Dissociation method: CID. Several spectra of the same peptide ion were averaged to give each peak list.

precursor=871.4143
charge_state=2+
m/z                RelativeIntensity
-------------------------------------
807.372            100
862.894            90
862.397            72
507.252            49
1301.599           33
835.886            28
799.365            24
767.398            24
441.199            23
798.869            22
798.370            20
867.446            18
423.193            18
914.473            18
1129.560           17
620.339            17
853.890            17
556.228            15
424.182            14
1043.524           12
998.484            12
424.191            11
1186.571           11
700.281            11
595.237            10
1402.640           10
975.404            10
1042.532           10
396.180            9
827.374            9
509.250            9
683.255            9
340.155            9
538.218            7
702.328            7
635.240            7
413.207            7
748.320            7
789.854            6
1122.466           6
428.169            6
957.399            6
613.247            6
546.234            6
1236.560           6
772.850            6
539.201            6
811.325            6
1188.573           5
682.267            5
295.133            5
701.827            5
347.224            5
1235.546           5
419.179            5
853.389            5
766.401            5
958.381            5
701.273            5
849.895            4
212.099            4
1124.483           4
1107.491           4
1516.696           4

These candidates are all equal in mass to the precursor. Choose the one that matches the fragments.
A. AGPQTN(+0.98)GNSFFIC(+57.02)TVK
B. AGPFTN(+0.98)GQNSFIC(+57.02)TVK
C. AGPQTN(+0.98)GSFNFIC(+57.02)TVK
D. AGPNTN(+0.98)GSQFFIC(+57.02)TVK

AGPNTN(+0.98)GSQFFIC(+57.02)TVK (D).

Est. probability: 0.99
What each peak is: y14 2+ (807.372); parent-NH3 2+ (862.894); parent-H2O 2+ (862.397); y4 (507.252); y11 (1301.599); y15 2+ (835.886); y14-NH3 2+ isotope (799.365); y6 (767.398); b5 (441.199); y14-NH3 2+ (798.869); y14-H2O 2+ (798.370); b5-H2O (423.193); y7 (914.473); y9 (1129.560); y5 (620.339); b6 (556.228); b5-NH3 (424.182); y8 isotope (1043.524); y10 (1186.571); b8 (700.281); b7-H2O (595.237); y12 (1402.640); b10 (975.404); y8 (1042.532); y15-NH3 2+ (827.374); b8-NH3 (683.255); b4 (340.155); b6-H2O (538.218); y12 2+ isotope (702.328); a5 (413.207); b11 (1122.466); internal-PNTN(+0.98) (428.169); b10-H2O (957.399); b7 (613.247); b12 isotope (1236.560); b6-NH3 (539.201); b9-NH3 (811.325); b8-H2O (682.267); y12 2+ (701.827); y3 (347.224); b12 (1235.546); b10-NH3 (958.381); b8 isotope (701.273); internal-PN (212.099); y13 (1516.696)